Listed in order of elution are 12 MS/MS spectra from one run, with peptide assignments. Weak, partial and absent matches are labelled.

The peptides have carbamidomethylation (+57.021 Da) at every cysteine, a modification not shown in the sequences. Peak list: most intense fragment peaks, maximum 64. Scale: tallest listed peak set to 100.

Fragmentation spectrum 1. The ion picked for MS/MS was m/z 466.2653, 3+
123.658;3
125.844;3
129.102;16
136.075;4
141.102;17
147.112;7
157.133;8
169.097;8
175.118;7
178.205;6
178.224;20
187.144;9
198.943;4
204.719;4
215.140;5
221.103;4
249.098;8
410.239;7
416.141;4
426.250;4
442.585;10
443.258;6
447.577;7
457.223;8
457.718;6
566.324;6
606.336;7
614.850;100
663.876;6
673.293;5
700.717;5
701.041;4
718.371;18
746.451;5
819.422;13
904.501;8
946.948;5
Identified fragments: y1 at 175.12 | y7 at 904.50 | y9 2+ at 566.32 | y10 2+ at 614.85 | y10 3+ at 410.24 | y11 3+ at 442.59 | b2 at 169.10 | y10-NH3 2+ at 606.34 | a2 at 141.10 | Imm-Y at 136.08
Ranking:
#1 APPARPVK(gg)GAYR - good

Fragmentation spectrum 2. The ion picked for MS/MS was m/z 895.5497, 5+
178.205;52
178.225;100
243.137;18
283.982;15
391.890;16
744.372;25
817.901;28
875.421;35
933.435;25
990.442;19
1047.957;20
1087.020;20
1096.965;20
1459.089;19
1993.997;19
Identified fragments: y13 2+ at 744.37 | y14 2+ at 817.90 | y15 2+ at 875.42 | y17 2+ at 990.44 | y18 2+ at 1047.96 | y19-NH3 2+ at 1096.97
Ranking:
#1 VKLAADEDDDDDDEEDDDEDDDDDDFDDEEAEEKAPVKK - tentative

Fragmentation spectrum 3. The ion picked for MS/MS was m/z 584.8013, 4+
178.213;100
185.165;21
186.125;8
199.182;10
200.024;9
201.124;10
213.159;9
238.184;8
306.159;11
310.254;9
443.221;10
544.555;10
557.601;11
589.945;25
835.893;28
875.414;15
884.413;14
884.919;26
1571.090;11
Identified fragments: y2 at 306.16 | y3 at 443.22 | y13 2+ at 835.89 | y13 3+ at 557.60 | y14 2+ at 884.41 | y14 3+ at 589.95 | b2 at 213.16 | y14-H2O 2+ at 875.41 | a2 at 185.17 | y14 2+ iso1 at 884.92
Ranking:
#1 VLVSGLPPSGSWQDLK(gg)DHMR - good

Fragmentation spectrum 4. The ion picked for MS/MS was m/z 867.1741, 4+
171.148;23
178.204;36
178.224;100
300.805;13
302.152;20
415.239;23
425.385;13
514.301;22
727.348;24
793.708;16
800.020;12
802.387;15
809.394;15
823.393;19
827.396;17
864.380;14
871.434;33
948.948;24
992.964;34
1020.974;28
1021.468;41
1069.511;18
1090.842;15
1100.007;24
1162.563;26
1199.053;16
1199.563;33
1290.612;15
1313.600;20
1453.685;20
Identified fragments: y9 at 1162.56 | y11 at 1290.61 | y12 at 1453.69 | y12 2+ at 727.35 | y14 2+ at 827.40 | y17 2+ at 948.95 | y19 2+ at 1020.97 | y21 2+ at 1100.01 | y23 2+ at 1199.05 | y26 2+ at 1313.60 | a2 at 171.15 | int PGF at 302.15 | int PGFIV at 514.30 | y19 2+ iso1 at 1021.47 | y23 2+ iso1 at 1199.56
Ranking:
#1 VVPGFIVQGGDPTGTGSGGESIYGAPFKDEFHSR - good

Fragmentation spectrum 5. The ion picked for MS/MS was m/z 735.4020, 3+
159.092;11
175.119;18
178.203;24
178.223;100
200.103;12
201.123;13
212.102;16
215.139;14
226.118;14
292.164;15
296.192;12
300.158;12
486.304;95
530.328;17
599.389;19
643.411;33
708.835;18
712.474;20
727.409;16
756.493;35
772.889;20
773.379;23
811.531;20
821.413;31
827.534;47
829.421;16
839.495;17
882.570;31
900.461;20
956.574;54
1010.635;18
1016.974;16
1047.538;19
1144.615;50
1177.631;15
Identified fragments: y1 at 175.12 | y4 at 530.33 | y5 at 643.41 | y6 at 756.49 | y7 at 827.53 | y8 at 956.57 | b2 at 292.16 | b14-NH3 2+ at 829.42
Ranking:
#1 YKADLATDQK(gg)EALLELLR - good

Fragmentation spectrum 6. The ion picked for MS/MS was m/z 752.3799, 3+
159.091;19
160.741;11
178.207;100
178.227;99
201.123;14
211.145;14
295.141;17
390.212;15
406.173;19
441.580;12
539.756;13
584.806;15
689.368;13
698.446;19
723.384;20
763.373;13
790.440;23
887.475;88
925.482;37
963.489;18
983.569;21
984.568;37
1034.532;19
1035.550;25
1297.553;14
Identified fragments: y4 at 390.21 | y6 at 689.37 | y8 at 887.48 | y9 at 1034.53 | y15 2+ at 925.48 | b4 at 406.17 | b7 at 763.37 | Imm-W at 159.09
Ranking:
#1 YGGQPLFSEK(gg)FPTLWSGAR - good

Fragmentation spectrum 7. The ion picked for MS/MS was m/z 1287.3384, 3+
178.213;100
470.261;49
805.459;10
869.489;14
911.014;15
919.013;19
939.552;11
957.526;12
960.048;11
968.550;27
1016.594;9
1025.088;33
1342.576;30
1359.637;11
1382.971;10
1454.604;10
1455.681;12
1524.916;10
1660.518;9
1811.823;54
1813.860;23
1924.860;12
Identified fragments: y4 at 470.26 | y13 at 1454.60 | y16 at 1811.82 | b9 at 939.55 | b15 2+ at 805.46 | b16 2+ at 869.49 | b17 2+ at 919.01 | b18 2+ at 968.55 | b19 2+ at 1025.09 | b18-NH3 2+ at 960.05 | b19-NH3 2+ at 1016.59
Ranking:
#1 KPLLESGTLGTK(gg)GNVQVVIPFLTESYSSSQDPPEK - tentative
#2 K(gg)PLLESGTLGTKGNVQVVIPFLTESYSSSQDPPEK - speculative
The peaks do not settle the modification site.

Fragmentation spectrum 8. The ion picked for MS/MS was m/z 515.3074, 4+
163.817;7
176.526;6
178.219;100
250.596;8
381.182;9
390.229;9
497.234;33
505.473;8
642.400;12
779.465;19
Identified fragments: y6 at 642.40 | y7 at 779.47 | y7 2+ at 390.23
Ranking:
#1 VIK(gg)GAEILEVLHSLPAVR - tentative

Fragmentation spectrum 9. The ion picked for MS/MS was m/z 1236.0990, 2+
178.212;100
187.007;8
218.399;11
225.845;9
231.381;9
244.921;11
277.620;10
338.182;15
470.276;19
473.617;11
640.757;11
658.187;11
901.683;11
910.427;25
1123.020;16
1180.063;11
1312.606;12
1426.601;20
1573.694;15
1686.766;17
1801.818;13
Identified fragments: y2 at 338.18 | y7 at 910.43 | y10 at 1312.61 | y11 at 1426.60 | y12 at 1573.69 | y13 at 1686.77 | y14 at 1801.82 | b3 at 470.28
Ranking:
#1 NLK(gg)SLDLFNCEITNLEDYR - good

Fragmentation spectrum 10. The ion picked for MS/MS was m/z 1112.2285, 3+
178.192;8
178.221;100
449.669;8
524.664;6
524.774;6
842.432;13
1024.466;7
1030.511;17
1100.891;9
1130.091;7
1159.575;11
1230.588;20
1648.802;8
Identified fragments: y7 at 842.43 | y9 at 1030.51 | y10 at 1159.58 | y11 at 1230.59
Ranking:
#1 VSVYLQNWSHVLSYVSK(gg)AESTPEIAEQR - tentative

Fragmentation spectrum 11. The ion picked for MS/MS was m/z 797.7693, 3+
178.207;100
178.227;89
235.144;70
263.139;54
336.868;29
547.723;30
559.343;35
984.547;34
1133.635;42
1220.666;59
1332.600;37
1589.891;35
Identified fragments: y5 at 559.34 | y9 at 1133.64 | y10 at 1220.67 | b2 at 263.14 | a2 at 235.14
Ranking:
#1 YVNPETVAALLSGK(gg)FQGLIEK - tentative

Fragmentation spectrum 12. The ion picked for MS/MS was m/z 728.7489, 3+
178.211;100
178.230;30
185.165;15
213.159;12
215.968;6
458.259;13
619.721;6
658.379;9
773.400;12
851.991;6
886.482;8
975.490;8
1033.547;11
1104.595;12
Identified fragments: y4 at 458.26 | y6 at 658.38 | y7 at 773.40 | y8 at 886.48 | y9 at 1033.55 | y10 at 1104.60 | b2 at 213.16 | a2 at 185.17
Ranking:
#1 IVLNGIDLK(gg)AFLDSLPDVK - good

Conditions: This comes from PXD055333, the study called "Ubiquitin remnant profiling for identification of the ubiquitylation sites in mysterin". Species of origin: Homo sapiens. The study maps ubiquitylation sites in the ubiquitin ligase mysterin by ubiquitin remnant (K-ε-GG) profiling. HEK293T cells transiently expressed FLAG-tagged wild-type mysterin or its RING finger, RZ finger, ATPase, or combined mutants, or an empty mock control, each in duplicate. The sample: strain: HEK293T; material: cells; genotype: mysterin RING finger and ATPase mutant (H4014N/K2426A/K2775A) overexpression; extract: K-ε-GG ubiquitin remnant peptide enrichment. For digestion, trypsin was used. Acquisition: HCD on Orbitrap Fusion Lumos.